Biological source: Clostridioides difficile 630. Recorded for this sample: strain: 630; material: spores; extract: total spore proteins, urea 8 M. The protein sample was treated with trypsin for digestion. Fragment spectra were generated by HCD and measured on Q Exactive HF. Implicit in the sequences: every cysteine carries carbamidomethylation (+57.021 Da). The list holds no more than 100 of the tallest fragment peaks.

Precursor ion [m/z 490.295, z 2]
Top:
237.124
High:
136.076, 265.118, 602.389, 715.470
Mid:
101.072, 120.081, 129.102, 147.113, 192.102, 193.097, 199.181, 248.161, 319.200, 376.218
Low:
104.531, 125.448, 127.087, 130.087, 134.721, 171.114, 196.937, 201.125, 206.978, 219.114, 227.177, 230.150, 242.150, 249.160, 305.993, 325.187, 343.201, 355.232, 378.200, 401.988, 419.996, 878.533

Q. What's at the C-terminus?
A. Lysine [K].

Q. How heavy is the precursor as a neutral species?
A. It is 978.575 Da, since (m/z − 1.00728) × 2 gives that value.

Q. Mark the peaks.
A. {"y1 +K": 147.113, "y2 +T": 248.161, "y3 +A": 319.200, "y4 +G": 376.218, "y6 +IL": 602.389, "y7 +L": 715.470, "y8 +Y": 878.533, "b2 +TY": 265.118, "b3 +L": 378.200, "y1-H2O": 129.102, "y1-NH3": 130.087, "y2-H2O": 230.150, "a2": 237.124, "internal LG": 171.114, "internal LI-CO": 199.181, "internal LI": 227.177, "internal LGA": 242.150, "internal ILGA": 355.232, "immonium Y": 136.076}

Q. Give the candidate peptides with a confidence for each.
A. TYLILGATK, 0.99

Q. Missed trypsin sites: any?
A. Missed cleavages: none.

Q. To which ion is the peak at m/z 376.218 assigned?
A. At m/z 376.218 the ion is y4, which denotes the last 4 residues (GATK), charge 1+.